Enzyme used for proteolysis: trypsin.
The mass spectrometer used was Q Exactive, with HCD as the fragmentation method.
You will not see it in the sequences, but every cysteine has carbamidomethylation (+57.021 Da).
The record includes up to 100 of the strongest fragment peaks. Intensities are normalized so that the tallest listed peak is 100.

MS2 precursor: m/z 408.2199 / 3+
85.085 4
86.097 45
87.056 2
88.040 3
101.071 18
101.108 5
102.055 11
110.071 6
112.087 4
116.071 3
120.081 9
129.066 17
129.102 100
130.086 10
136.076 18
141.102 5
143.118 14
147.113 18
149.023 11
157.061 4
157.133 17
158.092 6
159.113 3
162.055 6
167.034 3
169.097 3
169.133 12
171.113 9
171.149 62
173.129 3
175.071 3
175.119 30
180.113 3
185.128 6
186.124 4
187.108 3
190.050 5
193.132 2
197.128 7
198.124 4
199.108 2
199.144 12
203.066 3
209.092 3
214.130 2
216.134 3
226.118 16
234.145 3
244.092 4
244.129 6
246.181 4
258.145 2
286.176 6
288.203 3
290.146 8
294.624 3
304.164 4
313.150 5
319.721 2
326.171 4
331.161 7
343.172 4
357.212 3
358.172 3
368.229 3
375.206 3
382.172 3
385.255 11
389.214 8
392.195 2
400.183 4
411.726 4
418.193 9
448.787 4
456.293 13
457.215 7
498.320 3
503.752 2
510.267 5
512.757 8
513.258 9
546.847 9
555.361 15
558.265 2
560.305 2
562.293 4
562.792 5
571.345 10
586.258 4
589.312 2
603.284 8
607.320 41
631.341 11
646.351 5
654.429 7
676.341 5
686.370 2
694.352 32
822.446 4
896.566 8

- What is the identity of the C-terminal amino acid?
  Residue: arginine (R).

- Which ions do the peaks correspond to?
    175.119 y1
  510.267 y4
  607.320 y5
  304.164 y5(2+)
  694.352 y6
  822.446 y7
  411.726 y7(2+)
  512.757 y9(2+)
  562.293 y10(2+)
  199.144 b2
  286.176 b3
  158.092 y1-17
  392.195 y3-17
  589.312 y5-18
  676.341 y6-18
  503.752 y9-18(2+)
  171.149 a2
  313.150 int(SDK-18)
  331.161 int(SDK)
  418.193 int(SDKS)
  88.040 D immonium
  101.108 K immonium
  112.087 R-17 immonium
  120.081 F immonium
  513.258 y9(2+) 13C
  562.792 y10(2+) 13C

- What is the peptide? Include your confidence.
  #1 VVSDKSPTSFR (prob. 0.99)